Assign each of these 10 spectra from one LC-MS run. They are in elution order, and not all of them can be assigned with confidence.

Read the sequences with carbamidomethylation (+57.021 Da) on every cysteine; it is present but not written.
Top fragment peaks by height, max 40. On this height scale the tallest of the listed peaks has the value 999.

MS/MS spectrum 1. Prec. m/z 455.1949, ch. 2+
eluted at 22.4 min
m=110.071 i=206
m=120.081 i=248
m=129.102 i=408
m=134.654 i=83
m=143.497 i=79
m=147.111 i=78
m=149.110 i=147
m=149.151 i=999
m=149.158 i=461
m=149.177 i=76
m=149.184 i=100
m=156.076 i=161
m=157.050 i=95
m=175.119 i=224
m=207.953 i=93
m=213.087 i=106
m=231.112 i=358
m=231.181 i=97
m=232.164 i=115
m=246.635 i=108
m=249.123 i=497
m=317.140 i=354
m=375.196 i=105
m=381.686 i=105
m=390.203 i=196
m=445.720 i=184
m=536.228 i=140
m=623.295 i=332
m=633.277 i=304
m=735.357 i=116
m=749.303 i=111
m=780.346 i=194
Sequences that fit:
1) EFPDQHH (fair, 65%)
2) none of these (speculative, 35%)
Observed mass: 908.375 Da
Labelled peaks: 249.123 [a(2)], 317.140 [y(5)++], 633.277 [y(5)], 120.081 [immonium F], 110.071 [immonium H], 780.346 [y(6)], 156.076 [y(1)], 536.228 [y(4)]

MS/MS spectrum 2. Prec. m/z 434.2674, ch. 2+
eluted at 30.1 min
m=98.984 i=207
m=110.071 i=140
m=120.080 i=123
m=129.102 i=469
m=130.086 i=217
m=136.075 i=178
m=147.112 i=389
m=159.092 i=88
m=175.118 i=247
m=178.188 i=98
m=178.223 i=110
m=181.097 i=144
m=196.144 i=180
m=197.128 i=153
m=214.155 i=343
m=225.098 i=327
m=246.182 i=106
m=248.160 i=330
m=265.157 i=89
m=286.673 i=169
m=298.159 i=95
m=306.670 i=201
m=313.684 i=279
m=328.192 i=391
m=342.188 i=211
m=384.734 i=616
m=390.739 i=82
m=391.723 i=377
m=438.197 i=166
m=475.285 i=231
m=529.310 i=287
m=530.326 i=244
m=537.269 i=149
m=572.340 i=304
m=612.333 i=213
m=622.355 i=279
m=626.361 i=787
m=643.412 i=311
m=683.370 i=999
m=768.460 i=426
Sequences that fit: unassigned
Observed mass: 866.520 Da

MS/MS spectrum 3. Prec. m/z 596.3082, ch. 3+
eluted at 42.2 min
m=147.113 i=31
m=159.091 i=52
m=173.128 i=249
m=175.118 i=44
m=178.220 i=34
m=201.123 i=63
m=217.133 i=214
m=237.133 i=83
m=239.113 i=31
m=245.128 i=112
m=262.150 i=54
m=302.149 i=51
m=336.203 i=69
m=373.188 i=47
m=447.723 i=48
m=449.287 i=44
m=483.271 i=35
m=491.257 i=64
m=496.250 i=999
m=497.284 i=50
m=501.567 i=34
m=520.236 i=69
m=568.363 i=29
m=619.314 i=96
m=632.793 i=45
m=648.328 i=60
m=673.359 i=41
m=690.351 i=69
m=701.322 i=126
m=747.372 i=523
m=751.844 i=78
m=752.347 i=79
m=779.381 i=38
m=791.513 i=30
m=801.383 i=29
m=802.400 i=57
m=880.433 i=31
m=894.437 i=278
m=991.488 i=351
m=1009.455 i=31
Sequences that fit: unknown
Observed mass: 1785.903 Da

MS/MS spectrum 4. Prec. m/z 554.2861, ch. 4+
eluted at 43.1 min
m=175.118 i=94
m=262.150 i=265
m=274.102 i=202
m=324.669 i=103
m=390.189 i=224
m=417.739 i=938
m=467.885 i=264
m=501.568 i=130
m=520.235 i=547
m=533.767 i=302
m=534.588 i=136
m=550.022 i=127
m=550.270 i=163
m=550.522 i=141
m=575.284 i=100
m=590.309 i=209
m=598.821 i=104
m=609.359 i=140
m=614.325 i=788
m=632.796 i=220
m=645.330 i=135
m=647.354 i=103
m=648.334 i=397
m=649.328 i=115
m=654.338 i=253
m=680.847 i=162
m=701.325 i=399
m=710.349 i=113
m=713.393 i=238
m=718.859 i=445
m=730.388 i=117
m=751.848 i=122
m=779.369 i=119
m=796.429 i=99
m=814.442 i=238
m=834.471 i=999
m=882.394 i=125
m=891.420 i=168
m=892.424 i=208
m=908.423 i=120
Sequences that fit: no reliable match
Observed mass: 2213.115 Da
Several fragments fit a peptide of similar m/z: LRGTADVTHDLQEMKEESR [z=4] - 175.118 [y(1)], 262.150 [y(2)], 520.235 [y(4)], 614.325 [b(6)], 648.334 [y(5)], 713.393 [b(7)], 779.369 [y(6)], 814.442 [b(8)]

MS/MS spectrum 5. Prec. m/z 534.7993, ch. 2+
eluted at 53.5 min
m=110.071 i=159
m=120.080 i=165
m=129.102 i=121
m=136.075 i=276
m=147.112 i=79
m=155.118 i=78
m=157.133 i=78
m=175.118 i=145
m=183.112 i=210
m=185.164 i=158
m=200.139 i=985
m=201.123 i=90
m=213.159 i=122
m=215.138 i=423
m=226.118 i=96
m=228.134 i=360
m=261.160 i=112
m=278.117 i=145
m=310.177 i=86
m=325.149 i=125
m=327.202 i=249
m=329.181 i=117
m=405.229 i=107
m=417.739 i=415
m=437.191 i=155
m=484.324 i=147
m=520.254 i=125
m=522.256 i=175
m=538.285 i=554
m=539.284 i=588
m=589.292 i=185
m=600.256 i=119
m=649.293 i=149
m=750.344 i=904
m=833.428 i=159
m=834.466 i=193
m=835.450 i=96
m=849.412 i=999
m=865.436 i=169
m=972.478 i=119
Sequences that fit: no reliable match
Observed mass: 1067.584 Da

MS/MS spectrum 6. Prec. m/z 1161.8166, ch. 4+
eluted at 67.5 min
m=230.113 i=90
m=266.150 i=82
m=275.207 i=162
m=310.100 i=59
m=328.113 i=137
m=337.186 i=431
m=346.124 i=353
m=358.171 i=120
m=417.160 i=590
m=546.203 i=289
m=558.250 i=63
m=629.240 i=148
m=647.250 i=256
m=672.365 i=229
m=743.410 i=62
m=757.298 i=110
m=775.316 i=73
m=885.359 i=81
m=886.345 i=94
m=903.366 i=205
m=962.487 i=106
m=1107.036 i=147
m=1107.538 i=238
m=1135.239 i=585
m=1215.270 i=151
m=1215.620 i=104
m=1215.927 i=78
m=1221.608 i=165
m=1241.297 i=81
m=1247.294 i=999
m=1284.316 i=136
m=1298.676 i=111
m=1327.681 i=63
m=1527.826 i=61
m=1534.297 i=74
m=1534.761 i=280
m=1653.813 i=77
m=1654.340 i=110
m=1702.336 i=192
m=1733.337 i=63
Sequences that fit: no reliable match
Observed mass: 4643.237 Da

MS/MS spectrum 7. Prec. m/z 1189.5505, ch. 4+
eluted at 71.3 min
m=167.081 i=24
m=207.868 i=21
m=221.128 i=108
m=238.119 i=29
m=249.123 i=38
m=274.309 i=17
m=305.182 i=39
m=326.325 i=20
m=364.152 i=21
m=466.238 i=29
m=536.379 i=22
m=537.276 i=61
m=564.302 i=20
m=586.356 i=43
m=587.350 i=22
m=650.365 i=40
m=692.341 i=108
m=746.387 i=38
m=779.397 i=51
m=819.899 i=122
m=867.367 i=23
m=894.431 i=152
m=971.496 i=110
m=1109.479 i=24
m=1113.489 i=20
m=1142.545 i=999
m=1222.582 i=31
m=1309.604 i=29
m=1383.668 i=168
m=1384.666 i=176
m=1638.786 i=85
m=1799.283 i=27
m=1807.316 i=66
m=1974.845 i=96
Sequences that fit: unidentified
Observed mass: 4754.173 Da

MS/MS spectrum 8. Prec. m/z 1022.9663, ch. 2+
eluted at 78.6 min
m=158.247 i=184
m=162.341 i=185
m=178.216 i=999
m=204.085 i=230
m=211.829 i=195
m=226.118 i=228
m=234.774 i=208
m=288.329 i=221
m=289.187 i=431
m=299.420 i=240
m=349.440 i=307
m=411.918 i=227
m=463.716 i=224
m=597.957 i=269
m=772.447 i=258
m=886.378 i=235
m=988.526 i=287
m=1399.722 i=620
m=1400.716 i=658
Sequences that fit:
1) NENTEGSPQEDGVELEGLK (speculative, 35%)
2) DDANNDPQWSEEQLIAAK at M+1 (speculative, 20%)
3) none of these (tentative, 45%)
Different peptides fit this precursor.
Observed mass: 2043.918 Da
Labelled peaks (best match): 1400.716 [y(13)]

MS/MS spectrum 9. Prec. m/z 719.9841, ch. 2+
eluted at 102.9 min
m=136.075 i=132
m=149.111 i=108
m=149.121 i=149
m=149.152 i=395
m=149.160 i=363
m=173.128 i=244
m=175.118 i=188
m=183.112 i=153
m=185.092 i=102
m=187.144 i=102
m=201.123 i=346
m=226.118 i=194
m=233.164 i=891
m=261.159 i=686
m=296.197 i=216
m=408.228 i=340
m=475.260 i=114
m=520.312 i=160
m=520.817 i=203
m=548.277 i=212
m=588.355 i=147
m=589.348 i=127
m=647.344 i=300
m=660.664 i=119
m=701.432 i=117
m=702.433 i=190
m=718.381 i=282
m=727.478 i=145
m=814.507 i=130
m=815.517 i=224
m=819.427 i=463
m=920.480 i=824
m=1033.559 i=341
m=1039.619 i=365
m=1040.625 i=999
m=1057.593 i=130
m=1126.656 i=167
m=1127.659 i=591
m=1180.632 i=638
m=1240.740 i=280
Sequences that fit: unidentified
Observed mass: 1437.954 Da
Several fragments fit a peptide of similar m/z: FIFLTTAVTNSAR [z=2] - 175.118 [y(1)], 261.159 [b(2)], 408.228 [b(3)], 548.277 [y(5)], 647.344 [y(6)], 718.381 [y(7)], 819.427 [y(8)], 920.480 [y(9)], 1033.559 [y(10)], 1180.632 [y(11)]

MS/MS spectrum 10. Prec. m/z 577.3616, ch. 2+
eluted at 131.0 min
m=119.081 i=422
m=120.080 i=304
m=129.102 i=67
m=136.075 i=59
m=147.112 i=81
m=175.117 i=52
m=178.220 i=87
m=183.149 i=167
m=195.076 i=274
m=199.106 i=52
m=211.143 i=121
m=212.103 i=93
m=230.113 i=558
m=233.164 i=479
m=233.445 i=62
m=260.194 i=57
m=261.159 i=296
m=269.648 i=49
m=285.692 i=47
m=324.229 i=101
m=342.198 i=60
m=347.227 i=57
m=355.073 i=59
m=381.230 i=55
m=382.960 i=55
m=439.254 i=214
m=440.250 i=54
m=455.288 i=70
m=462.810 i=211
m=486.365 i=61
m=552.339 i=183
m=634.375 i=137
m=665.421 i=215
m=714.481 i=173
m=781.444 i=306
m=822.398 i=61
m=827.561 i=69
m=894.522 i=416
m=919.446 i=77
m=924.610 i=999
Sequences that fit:
1) TQPILDILLK (fair, 65%)
2) TQPIVEILLK (speculative, 25%)
Different peptides fit this precursor.
Observed mass: 1152.709 Da
Labelled peaks (best match): 924.610 [y(8)], 230.113 [b(2)], 894.522 [b(8)], 781.444 [b(7)], 665.421 [int(PILDIL)], 439.254 [int(PILD)], 462.810 [y(8)++], 552.339 [int(PILDI)], 714.481 [y(6)], 183.149 [int(PI-CO)], 211.143 [int(PI)], 324.229 [int(PIL)], 212.103 [b(2)-H2O], 147.112 [y(1)], 455.288 [int(ILDI)], 827.561 [y(7)], 129.102 [y(1)-H2O], 486.365 [y(4)], 260.194 [y(2)], 440.250 [b(4)]

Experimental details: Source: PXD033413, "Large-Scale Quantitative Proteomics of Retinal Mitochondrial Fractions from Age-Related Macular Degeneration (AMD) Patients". Species sampled: Homo sapiens. Proteins were proteolysed with trypsin. Instrument for these spectra: Orbitrap Fusion Lumos.